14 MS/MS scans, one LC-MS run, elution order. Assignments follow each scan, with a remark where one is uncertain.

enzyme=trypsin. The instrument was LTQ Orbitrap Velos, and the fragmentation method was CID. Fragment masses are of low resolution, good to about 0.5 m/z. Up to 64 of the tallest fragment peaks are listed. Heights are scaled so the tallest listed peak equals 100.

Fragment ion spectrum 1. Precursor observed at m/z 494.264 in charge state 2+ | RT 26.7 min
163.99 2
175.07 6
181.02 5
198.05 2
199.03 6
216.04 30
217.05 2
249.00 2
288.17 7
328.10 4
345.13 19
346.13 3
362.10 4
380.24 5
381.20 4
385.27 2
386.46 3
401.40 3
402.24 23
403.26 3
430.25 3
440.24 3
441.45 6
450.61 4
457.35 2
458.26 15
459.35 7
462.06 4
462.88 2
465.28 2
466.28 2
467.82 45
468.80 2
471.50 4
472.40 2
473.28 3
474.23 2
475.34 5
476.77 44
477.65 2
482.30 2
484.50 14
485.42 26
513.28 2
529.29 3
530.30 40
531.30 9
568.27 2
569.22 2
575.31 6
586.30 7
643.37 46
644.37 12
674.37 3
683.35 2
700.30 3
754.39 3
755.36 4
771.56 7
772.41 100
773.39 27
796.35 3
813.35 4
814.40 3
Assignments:
* 175.07 = y1
* 288.17 = y2
* 402.24 = y3
* 530.30 = y4
* 643.37 = y5
* 772.41 = y6
* 216.04 = b2
* 345.13 = b3
* 458.26 = b4
* 586.30 = b5
* 700.30 = b6
* 813.35 = b7
* 385.27 = y3-17
* 513.28 = y4-17
* 754.39 = y6-18
* 755.36 = y6-17
* 198.05 = b2-18
* 199.03 = b2-17
* 328.10 = b3-17
* 440.24 = b4-18
* 568.27 = b5-18
* 569.22 = b5-17
* 683.35 = b6-17
* 796.35 = b7-17
* 430.25 = a4
* 485.42 = precursor-18(2+)
* 403.26 = y3 M+1
* 531.30 = y4 M+1
* 644.37 = y5 M+1
* 773.39 = y6 M+1
* 814.40 = b7 M+1
Proposed sequence: SQQ(deam)LQNLR
Probability: 99%
Modified residues: deamidation on Q3
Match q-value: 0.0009
Residues whose order the peaks leave open: S1-Q2

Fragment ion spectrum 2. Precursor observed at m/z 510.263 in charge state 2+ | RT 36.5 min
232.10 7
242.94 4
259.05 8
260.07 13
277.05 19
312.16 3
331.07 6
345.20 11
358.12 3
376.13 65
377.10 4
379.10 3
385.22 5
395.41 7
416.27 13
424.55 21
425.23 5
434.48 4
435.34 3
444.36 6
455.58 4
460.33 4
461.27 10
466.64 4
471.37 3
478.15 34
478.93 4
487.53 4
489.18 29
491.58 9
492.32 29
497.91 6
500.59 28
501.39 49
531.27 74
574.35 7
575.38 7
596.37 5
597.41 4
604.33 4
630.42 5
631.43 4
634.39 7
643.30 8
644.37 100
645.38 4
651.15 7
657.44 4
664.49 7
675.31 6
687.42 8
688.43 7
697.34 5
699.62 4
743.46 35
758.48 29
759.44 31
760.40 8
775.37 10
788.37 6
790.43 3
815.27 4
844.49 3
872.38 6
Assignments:
* 232.10 = y2
* 345.20 = y3
* 416.27 = y4
* 531.27 = y5
* 644.37 = y6
* 743.46 = y7
* 872.38 = y8
* 277.05 = b2
* 376.13 = b3
* 489.18 = b4
* 604.33 = b5
* 675.31 = b6
* 788.37 = b7
* 259.05 = b2-18
* 260.07 = b2-17
* 358.12 = b3-18
* 461.27 = a4
* 501.39 = precursor-18(2+)
* 377.10 = b3 M+1
* 645.38 = y6 M+1
Proposed sequence: M(ox)EVIN(deam)AIGR
Probability: 99%
Modified residues: oxidation on M1 and deamidation on N5
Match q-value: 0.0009
Residues whose order the peaks leave open: G8-R9

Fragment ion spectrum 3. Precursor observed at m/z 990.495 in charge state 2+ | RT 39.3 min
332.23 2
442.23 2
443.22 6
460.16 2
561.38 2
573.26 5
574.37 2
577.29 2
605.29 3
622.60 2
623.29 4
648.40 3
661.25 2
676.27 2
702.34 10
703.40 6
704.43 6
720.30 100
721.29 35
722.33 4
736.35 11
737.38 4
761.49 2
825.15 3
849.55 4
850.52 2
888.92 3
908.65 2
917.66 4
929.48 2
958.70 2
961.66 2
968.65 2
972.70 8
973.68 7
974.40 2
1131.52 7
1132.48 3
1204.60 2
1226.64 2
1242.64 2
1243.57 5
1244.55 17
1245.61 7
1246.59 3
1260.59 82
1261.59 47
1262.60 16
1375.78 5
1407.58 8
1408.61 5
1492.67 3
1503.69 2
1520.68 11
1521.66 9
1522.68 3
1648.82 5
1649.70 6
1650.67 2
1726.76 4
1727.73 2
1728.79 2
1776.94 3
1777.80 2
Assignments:
* 332.23 = y3
* 460.16 = y4
* 573.26 = y5
* 736.35 = y6
* 849.55 = y7
* 1260.59 = y11
* 1375.78 = y12
* 1726.76 = y15
* 605.29 = b5
* 720.30 = b6
* 1131.52 = b10
* 1244.55 = b11
* 1407.58 = b12
* 1520.68 = b13
* 1648.82 = b14
* 1776.94 = b15
* 888.92 = b15(2+)
* 442.23 = y4-18
* 443.22 = y4-17
* 1242.64 = y11-18
* 1243.57 = y11-17
* 702.34 = b6-18
* 1503.69 = b13-17
* 577.29 = a5
* 974.40 = a9
* 1492.67 = a13
* 574.37 = y5 M+1
* 721.29 = b6 M+1
* 737.38 = y6 M+1
* 850.52 = y7 M+1
* 1132.48 = b10 M+1
* 1245.61 = b11 M+1
* 1261.59 = y11 M+1
* 1408.61 = b12 M+1
* 1521.66 = b13 M+1
* 1649.70 = b14 M+1
* 1727.73 = y15 M+1
* 1777.80 = b15 M+1
Proposed sequence: RPSYTN(deam)GPQEIYIQQGK
Probability: 99%
Modified residues: deamidation on N6
Residues whose order the peaks leave open: R1-P2, S3-T5, G7-E10, G16-K17

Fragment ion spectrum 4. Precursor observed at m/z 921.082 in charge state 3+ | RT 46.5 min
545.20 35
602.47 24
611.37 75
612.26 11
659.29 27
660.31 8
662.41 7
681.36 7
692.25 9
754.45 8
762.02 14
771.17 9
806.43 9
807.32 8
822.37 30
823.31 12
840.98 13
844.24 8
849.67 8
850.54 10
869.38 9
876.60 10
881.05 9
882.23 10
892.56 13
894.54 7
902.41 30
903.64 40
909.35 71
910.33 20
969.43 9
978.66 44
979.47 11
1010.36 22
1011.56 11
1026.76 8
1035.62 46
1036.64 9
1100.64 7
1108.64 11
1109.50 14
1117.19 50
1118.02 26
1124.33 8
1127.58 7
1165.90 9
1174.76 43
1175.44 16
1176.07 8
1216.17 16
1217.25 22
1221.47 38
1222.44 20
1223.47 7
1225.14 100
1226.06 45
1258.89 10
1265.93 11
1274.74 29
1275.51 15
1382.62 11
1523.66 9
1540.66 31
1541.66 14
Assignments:
* 545.20 = y5
* 659.29 = y6
* 822.37 = y7
* 909.35 = y8
* 1010.36 = y9
* 1124.33 = y10
* 1221.47 = y11
* 611.37 = y11(2+)
* 892.56 = y16(2+)
* 978.66 = y18(2+)
* 1035.62 = y19(2+)
* 1117.19 = y20(2+)
* 1174.76 = y21(2+)
* 1225.14 = y22(2+)
* 1274.74 = y23(2+)
* 692.25 = b6
* 806.43 = b7
* 1382.62 = b12
* 1540.66 = b14
* 876.60 = b16(2+)
* 681.36 = y13-18(2+)
* 969.43 = y18-18(2+)
* 1216.17 = y22-18(2+)
* 1523.66 = b14-17
* 762.02 = b14-18(2+)
* 660.31 = y6 M+1
* 823.31 = y7 M+1
* 910.33 = y8 M+1
* 1011.56 = y9 M+1
* 1222.44 = y11 M+1
* 1541.66 = b14 M+1
Proposed sequence: VNVTDYNN(deam)GKFEGTPNTSYNPSDAR
Probability: 65%
Also possible: VNVTDYN(deam)NGKFEGTPNTSYNPSDAR, 20%
The site of the modification is ambiguous.

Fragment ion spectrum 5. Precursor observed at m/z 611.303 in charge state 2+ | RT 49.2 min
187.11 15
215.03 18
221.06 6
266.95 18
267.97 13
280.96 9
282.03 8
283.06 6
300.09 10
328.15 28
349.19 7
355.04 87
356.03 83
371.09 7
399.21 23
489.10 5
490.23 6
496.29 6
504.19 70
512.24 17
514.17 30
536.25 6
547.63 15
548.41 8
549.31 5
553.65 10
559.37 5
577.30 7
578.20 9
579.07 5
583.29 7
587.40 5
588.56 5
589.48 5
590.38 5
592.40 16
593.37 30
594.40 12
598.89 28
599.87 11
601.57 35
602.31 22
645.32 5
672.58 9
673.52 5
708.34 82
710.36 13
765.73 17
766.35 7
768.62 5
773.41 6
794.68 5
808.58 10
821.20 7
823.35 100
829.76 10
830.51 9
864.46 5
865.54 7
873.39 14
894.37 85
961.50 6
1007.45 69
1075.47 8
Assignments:
* 349.19 = y3
* 512.24 = y4
* 708.34 = y6
* 355.04 = y6(2+)
* 823.35 = y7
* 894.37 = y8
* 1007.45 = y9
* 504.19 = y9(2+)
* 215.03 = b2
* 328.15 = b3
* 399.21 = b4
* 514.17 = b5
* 710.36 = b7
* 873.39 = b8
* 1075.47 = b10
* 496.29 = b5-18
* 187.11 = a2
* 300.09 = a3
* 583.29 = a6
* 602.31 = precursor-18(2+)
Proposed sequence: DVLADPVYN(deam)SK
Probability: 95%
Modified residues: deamidation on N9
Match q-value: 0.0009
Residues whose order the peaks leave open: D1-V2, P6-V7, N9-S10

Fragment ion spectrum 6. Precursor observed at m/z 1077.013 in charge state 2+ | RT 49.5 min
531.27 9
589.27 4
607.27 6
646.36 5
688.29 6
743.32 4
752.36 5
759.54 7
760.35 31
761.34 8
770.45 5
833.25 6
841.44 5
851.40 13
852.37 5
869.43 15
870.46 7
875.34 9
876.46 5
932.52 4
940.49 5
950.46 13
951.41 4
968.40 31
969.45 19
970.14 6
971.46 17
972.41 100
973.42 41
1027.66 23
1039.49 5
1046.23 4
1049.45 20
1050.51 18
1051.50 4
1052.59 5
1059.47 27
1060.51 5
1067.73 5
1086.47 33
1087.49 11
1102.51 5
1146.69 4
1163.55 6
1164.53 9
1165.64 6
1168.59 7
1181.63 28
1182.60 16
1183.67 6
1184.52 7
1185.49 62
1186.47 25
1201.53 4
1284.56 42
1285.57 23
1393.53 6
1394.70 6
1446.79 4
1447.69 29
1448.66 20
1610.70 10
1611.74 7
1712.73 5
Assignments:
* 531.27 = y4
* 646.36 = y5
* 760.35 = y6
* 875.34 = y7
* 972.41 = y8
* 1086.47 = y9
* 1185.49 = y10
* 1284.56 = y11
* 1447.69 = y12
* 1610.70 = y13
* 1027.66 = y18(2+)
* 869.43 = b8
* 968.40 = b9
* 1181.63 = b11
* 1393.53 = b13
* 743.32 = y6-17
* 1168.59 = y10-17
* 688.29 = b7-18
* 851.40 = b8-18
* 950.46 = b9-18
* 1049.45 = b10-18
* 1163.55 = b11-18
* 1164.53 = b11-17
* 841.44 = a8
* 940.49 = a9
* 1039.49 = a10
* 761.34 = y6 M+1
* 870.46 = b8 M+1
* 876.46 = y7 M+1
* 951.41 = b9-18 M+1
* 969.45 = b9 M+1
* 973.42 = y8 M+1
* 1087.49 = y9 M+1
* 1165.64 = b11-17 M+1
* 1182.60 = b11 M+1
* 1186.47 = y10 M+1
* 1285.57 = y11 M+1
* 1394.70 = b13 M+1
* 1448.66 = y12 M+1
* 1611.74 = y13 M+1
Proposed sequence: VPSGTTYYVVNPDNN(deam)ENLR
Probability: 70%
Also possible: VPSGTTYYVVNPDNNEN(deam)LR, 15%; VPSGTTYYVVNPDN(deam)NENLR, 10%
The site of the modification is ambiguous.

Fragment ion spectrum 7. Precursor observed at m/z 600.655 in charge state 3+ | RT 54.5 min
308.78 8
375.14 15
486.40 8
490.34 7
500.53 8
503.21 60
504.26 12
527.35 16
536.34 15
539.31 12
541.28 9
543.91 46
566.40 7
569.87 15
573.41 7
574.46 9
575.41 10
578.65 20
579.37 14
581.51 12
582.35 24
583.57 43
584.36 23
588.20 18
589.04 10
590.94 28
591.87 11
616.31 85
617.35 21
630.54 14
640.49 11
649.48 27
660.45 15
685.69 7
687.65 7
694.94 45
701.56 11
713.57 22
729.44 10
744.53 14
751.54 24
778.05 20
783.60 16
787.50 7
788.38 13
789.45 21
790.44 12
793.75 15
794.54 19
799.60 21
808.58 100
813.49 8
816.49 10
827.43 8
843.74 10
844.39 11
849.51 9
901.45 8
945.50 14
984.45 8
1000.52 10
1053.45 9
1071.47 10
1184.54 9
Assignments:
* 375.14 = y3
* 503.21 = y4
* 616.31 = y5
* 308.78 = y5(2+)
* 729.44 = y6
* 816.49 = y7
* 945.50 = y8
* 566.40 = y10(2+)
* 630.54 = y11(2+)
* 694.94 = y12(2+)
* 751.54 = y13(2+)
* 808.58 = y14(2+)
* 844.39 = y15(2+)
* 541.28 = b5
* 984.45 = b9
* 1071.47 = b10
* 536.34 = b10(2+)
* 1184.54 = b11
* 649.48 = b12(2+)
* 713.57 = b13(2+)
* 778.05 = b14(2+)
* 813.49 = b15(2+)
* 640.49 = b12-18(2+)
* 827.43 = a8
* 504.26 = y4 M+1
* 617.35 = y5 M+1
Proposed sequence: LANIQ(deam)KEGESILQEAR
Probability: 95%
Modified residues: deamidation on Q5
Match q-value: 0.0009
Residues whose order the peaks leave open: E7-G8

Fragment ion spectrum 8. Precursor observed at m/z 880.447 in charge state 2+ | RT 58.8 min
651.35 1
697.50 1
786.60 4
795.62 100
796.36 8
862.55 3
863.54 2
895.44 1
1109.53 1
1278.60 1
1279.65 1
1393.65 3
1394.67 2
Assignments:
* 651.35 = y6
* 895.44 = y8
* 795.62 = y15(2+)
* 1109.53 = b11
* 1279.65 = b13
* 786.60 = y15-18(2+)
Proposed sequence: AVPVN(deam)GLNVEDAVNYGK
Probability: 80%

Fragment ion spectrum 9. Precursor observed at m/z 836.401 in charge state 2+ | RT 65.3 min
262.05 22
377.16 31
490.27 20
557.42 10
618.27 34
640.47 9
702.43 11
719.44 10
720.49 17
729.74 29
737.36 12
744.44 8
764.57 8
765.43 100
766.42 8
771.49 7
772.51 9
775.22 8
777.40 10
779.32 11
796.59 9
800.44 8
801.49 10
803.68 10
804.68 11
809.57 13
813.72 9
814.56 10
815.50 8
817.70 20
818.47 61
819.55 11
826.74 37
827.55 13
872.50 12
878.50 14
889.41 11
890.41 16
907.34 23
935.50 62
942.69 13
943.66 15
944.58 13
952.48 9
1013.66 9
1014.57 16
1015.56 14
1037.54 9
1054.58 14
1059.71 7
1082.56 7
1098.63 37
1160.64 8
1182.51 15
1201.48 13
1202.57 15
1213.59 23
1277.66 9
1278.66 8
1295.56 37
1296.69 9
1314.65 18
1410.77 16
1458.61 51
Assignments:
* 262.05 = y2
* 377.16 = y3
* 490.27 = y4
* 618.27 = y5
* 765.43 = y6
* 878.50 = y7
* 935.50 = y8
* 1098.63 = y9
* 1213.59 = y10
* 1314.65 = y11
* 1458.61 = y13
* 779.32 = y14(2+)
* 737.36 = b7
* 907.34 = b9
* 1054.58 = b10
* 1182.51 = b11
* 1295.56 = b12
* 1410.77 = b13
* 777.40 = b8-17
* 889.41 = b9-18
* 890.41 = b9-17
* 1037.54 = b10-17
* 1277.66 = b12-18
* 766.42 = y6 M+1
* 1296.69 = b12 M+1
Proposed sequence: NVGSTDYGIFQIN(deam)SR
Probability: 99%
Modified residues: deamidation on N13
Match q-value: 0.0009
Residues whose order the peaks leave open: G3-S4, S14-R15

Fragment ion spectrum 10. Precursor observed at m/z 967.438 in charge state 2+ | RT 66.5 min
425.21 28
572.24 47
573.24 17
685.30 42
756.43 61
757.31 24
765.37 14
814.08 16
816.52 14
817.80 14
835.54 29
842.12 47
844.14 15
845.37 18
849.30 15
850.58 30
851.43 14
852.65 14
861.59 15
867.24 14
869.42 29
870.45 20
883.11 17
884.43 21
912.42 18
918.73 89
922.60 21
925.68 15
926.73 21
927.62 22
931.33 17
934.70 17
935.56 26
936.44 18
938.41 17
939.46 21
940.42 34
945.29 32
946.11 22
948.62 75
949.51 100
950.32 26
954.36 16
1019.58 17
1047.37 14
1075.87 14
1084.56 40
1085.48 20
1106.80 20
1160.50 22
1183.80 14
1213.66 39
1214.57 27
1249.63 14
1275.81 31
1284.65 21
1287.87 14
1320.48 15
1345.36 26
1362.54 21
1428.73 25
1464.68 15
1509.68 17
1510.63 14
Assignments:
* 425.21 = y3
* 572.24 = y4
* 685.30 = y5
* 756.43 = y6
* 869.42 = y7
* 1084.56 = y9
* 1213.66 = y10
* 1284.65 = y11
* 1428.73 = y13
* 765.37 = y14(2+)
* 1249.63 = b13
* 1362.54 = b14
* 1509.68 = b15
* 1047.37 = b11-18
* 1160.50 = b12-18
* 573.24 = y4 M+1
* 757.31 = y6 M+1
* 870.45 = y7 M+1
* 1085.48 = y9 M+1
* 1214.57 = y10 M+1
* 1510.63 = b15 M+1
Proposed sequence: SN(deam)SDTGSAESQIALFSYR
Probability: 95%
Modified residues: deamidation on N2
Residues whose order the peaks leave open: S1-D4, G6-S7, S10-Q11, S16-R18

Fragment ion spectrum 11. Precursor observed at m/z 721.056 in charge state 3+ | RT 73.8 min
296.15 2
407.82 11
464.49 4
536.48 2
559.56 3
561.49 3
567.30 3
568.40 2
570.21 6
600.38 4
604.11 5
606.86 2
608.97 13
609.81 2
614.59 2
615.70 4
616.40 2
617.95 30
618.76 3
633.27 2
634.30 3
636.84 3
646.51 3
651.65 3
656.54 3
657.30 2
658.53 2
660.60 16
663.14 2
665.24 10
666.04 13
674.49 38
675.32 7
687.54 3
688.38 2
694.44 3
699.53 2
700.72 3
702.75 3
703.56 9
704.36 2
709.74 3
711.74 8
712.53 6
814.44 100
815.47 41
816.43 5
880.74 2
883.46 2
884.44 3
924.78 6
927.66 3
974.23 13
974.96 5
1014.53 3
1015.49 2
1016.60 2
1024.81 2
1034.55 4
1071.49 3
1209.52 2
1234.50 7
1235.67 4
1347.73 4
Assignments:
* 570.21 = y5
* 814.44 = y7
* 407.82 = y7(2+)
* 927.66 = y8
* 974.23 = y17(2+)
* 1071.49 = b10
* 1234.50 = b11
* 617.95 = b11(2+)
* 1347.73 = b12
* 674.49 = b12(2+)
* 296.15 = b3-18
* 608.97 = b11-18(2+)
* 665.24 = b12-18(2+)
* 815.47 = y7 M+1
* 1235.67 = b11 M+1
Proposed sequence: ITVN(deam)GKDVDQYIPFPNLVK
Probability: 95%
Modified residues: deamidation on N4
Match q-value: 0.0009
Residues whose order the peaks leave open: I1-T2, V3-Q10, P13-F14, P15-K19

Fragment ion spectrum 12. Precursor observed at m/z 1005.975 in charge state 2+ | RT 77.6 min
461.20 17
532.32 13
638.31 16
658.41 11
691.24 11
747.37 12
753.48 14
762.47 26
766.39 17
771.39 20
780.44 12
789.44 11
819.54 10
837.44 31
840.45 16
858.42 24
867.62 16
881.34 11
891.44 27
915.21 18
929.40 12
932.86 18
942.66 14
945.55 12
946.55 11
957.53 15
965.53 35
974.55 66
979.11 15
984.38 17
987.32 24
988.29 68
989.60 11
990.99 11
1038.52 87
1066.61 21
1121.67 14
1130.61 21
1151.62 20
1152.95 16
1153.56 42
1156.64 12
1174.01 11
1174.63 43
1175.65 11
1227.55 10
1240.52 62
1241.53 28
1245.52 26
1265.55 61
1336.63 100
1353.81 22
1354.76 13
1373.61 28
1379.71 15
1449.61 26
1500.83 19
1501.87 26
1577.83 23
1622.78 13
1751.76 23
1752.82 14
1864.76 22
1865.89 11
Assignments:
* 638.31 = y5
* 766.39 = y6
* 837.44 = y7
* 965.53 = y8
* 1066.61 = y9
* 1153.56 = y10
* 1240.52 = y11
* 1353.81 = y12
* 1500.83 = y13
* 658.41 = b5
* 771.39 = b6
* 858.42 = b7
* 945.55 = b8
* 1174.63 = b10
* 1245.52 = b11
* 1373.61 = b12
* 1501.87 = b13
* 1751.76 = b15
* 1864.76 = b16
* 1336.63 = y12-17
* 753.48 = b6-18
* 840.45 = b7-18
* 1156.64 = b10-18
* 1227.55 = b11-18
* 1175.65 = b10 M+1
* 1241.53 = y11 M+1
* 1354.76 = y12 M+1
* 1752.82 = b15 M+1
* 1865.89 = b16 M+1
Proposed sequence: FESFFLSSTQAQQSYLQ
Probability: 99%
Modified residues: none
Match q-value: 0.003
Termini: one end was not made by the enzyme
Residues whose order the peaks leave open: F1-F4, S14-Y15

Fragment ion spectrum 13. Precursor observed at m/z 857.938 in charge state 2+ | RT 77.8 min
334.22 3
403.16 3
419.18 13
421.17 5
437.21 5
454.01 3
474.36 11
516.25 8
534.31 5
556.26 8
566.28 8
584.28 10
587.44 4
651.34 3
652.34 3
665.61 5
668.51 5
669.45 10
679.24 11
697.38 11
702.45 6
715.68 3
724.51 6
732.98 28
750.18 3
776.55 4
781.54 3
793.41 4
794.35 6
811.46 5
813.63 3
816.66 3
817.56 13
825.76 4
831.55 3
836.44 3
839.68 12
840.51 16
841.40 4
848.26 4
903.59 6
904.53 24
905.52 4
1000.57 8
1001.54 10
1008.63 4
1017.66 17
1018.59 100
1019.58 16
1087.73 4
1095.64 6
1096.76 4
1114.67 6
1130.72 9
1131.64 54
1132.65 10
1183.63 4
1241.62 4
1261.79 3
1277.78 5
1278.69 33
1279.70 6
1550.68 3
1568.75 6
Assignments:
* 474.36 = y4
* 587.44 = y5
* 702.45 = y6
* 817.56 = y7
* 904.53 = y8
* 1018.59 = y9
* 1131.64 = y10
* 1278.69 = y11
* 732.98 = y12(2+)
* 776.55 = y13(2+)
* 437.21 = b3
* 584.28 = b4
* 697.38 = b5
* 811.46 = b6
* 1241.62 = b10
* 1568.75 = b13
* 1000.57 = y9-18
* 1001.54 = y9-17
* 1114.67 = y10-17
* 1261.79 = y11-17
* 419.18 = b3-18
* 566.28 = b4-18
* 679.24 = b5-18
* 793.41 = b6-18
* 794.35 = b6-17
* 1550.68 = b13-18
* 556.26 = a4
* 669.45 = a5
* 905.52 = y8 M+1
* 1019.58 = y9 M+1
* 1132.65 = y10 M+1
* 1279.70 = y11 M+1
Proposed sequence: YSWFINSN(deam)DITLLK
Probability: 98%
Modified residues: deamidation on N8
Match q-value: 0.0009
Residues whose order the peaks leave open: T11-L13

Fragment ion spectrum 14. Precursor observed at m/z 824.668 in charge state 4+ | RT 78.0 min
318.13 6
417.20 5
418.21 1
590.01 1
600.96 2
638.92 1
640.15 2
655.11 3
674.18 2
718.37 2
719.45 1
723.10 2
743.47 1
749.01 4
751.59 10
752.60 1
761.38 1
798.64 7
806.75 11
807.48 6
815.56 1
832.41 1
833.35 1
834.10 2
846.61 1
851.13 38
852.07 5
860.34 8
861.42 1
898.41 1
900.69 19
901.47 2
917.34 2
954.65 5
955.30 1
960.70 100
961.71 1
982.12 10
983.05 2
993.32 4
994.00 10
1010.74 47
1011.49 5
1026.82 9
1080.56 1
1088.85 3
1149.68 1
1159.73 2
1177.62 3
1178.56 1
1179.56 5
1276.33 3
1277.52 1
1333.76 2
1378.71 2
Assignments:
* 751.59 = y14(2+)
* 851.13 = y16(2+)
* 900.69 = y17(2+)
* 600.96 = y17(3+)
* 655.11 = y18(3+)
* 1010.74 = y19(2+)
* 1088.85 = y21(2+)
* 860.34 = y25(3+)
* 960.70 = y28(3+)
* 1026.82 = y30(3+)
* 318.13 = b3
* 417.20 = b4
* 1177.62 = b12
* 1276.33 = b13
* 749.01 = b15(2+)
* 798.64 = b16(2+)
* 982.12 = y18(2+) or b20-18(2+)
* 418.21 = b4 M+1
* 1178.56 = b12 M+1
* 1277.52 = b13 M+1
Proposed sequence: AFVVPGFTDADGVGYVAQGEGVLTVIEN(deam)GEKR
Probability: 80%